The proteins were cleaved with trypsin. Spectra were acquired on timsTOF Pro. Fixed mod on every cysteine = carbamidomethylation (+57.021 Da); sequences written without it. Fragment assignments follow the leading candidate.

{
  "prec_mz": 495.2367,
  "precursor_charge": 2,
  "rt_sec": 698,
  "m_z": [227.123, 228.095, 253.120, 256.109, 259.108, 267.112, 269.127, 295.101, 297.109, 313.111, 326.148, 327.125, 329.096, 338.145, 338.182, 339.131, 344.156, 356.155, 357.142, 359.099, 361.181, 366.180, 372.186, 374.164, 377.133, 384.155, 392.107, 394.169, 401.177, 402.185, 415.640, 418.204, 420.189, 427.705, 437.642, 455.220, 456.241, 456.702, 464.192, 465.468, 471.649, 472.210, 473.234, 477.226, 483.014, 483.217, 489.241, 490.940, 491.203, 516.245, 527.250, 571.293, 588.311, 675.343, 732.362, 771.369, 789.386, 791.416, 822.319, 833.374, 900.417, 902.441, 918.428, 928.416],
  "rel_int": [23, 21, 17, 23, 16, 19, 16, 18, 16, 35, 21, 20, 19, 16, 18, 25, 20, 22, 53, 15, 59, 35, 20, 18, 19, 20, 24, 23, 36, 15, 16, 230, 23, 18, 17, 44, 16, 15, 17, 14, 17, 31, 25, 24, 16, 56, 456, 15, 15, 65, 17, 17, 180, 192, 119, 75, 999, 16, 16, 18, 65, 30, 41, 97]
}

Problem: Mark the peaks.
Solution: 361.181 -> y3 +GER; 418.204 -> y4 +G; 489.241 -> y5 +A; 588.311 -> y6 +V; 675.343 -> y7 +S; 732.362 -> y8 +G; 789.386 -> y9 +G; 918.428 -> y10 +E; 344.156 -> y3-NH3; 401.177 -> y4-NH3; 472.210 -> y5-NH3; 771.369 -> y9-H2O; 900.417 -> y10-H2O; 384.155 -> b5-H2O; 483.217 -> b6-H2O

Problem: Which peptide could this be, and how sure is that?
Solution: {"AEGGSVAGGER": 0.99}

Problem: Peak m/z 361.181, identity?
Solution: m/z 361.181, ion y3, the last 3 residues (GER), charge 1+.